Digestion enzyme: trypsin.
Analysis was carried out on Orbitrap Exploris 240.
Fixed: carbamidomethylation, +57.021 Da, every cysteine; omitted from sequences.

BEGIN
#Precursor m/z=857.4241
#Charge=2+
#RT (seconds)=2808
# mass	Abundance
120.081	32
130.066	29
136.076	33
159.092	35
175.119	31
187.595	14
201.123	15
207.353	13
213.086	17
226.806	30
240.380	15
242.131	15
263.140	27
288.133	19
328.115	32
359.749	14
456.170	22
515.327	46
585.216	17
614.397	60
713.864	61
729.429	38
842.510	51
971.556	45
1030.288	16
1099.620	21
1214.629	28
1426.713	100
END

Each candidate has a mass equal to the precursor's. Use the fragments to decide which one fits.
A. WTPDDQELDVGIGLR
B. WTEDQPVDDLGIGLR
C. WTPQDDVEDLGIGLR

A, WTPDDQELDVGIGLR.

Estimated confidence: 0.99
Fragment annotation:
ion	m/z
y1 +R	175.119
y5	515.327
y6 +V	614.397
y7 +D	729.429
y8 +L	842.510
y9 +E	971.556
y10 +Q	1099.620
y11 +D	1214.629
y13 +PD	1426.713
y13++	713.864
b2 +WT	288.133
internal-PD	213.086
internal-PDD	328.115
internal-PDDQ	456.170
internal-PDDQE	585.216
W immonium	159.092